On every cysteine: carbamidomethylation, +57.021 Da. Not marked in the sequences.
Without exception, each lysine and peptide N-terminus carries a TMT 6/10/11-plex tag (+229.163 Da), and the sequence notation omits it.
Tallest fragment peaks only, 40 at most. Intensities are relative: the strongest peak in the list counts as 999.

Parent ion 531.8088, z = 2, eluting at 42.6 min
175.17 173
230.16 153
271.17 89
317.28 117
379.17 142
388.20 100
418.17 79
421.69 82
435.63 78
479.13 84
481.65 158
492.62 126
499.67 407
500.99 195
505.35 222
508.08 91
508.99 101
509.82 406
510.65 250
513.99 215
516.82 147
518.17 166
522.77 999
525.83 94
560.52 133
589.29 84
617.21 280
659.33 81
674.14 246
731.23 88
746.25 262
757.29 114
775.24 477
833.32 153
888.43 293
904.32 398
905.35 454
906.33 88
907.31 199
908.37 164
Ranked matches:
#1 SSGGVGTLR [confident, 99%]
Mods: only the fixed ones
Monoisotopic mass: 1061.6032 Da
Intensity explained: 39%
Bond coverage: 7 of 8
Order taken from the database: none
Marked peaks:
mz,ion
175.17,y1
317.28,b1
518.17,b4
522.77,p-H2O^2
617.21,b5
659.33,y7
674.14,b6
746.25,y8
757.29,b7-H2O
775.24,b7
888.43,b8

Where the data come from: Sample species: Paratrimastix pyriformis. Cleavage enzyme: trypsin. Tandem mass spectra were obtained on Orbitrap Fusion by means of CID fragmentation. Fragments were measured at unit resolution, so match them within 0.5 m/z.